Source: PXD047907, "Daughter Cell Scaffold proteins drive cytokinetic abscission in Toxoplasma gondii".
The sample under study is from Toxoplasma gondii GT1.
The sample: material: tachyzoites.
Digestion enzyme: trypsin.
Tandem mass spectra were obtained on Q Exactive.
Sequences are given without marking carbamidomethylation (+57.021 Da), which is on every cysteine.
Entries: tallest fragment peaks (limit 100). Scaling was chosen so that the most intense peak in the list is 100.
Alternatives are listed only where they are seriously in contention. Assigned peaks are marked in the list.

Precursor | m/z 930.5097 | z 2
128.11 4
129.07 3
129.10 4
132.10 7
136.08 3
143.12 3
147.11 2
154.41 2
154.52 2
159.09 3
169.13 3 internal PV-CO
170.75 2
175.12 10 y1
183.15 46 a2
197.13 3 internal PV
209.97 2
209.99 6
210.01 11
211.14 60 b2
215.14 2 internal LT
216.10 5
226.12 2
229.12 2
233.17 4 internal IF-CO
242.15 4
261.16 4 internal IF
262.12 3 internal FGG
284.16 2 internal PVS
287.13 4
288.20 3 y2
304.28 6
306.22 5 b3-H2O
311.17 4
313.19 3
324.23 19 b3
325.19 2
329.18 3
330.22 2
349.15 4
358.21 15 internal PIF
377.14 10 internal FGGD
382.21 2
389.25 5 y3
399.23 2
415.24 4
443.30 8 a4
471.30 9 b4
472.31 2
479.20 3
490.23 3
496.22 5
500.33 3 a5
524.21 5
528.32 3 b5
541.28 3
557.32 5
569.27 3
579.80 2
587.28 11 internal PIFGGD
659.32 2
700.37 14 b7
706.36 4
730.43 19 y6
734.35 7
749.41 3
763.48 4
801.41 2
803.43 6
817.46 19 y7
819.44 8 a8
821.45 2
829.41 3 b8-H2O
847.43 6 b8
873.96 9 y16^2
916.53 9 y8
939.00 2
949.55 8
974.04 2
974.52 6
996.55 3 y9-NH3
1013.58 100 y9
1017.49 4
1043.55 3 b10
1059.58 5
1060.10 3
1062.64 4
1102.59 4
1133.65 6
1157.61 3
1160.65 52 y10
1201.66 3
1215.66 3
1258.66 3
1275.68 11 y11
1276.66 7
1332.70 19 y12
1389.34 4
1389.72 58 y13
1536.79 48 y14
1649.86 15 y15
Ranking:
- LPIFGGDFPVSPMLTLR (confidence 99%)
Modified residues: none
Calculated mass: 1859.0015 Da
Error: +1.8 ppm
Cleavages seen: 14 of 16
Organism: Toxoplasma gondii
Residues whose order the peaks leave open: P12-L14